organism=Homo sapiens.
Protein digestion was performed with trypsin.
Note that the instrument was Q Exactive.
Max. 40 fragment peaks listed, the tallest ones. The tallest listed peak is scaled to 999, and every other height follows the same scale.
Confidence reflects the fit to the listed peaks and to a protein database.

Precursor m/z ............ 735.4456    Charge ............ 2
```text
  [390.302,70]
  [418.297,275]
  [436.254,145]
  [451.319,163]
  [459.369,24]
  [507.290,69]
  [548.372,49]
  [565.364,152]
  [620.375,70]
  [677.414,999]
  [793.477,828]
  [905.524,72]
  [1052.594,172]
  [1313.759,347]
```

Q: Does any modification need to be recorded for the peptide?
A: Yes, it carries a TMTpro tag on the N-terminus and a TMTpro tag on K7.

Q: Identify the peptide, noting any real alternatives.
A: [+304.2071]-IFLDPEK[+304.2071] (very likely, 95%)

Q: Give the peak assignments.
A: 451.319 y1 | 677.414 y3 | 905.524 y5 | 1052.594 y6 | 418.297 b1 | 565.364 b2 | 793.477 b4 | 390.302 a1

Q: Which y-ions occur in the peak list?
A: y1, y3, y5 and y6.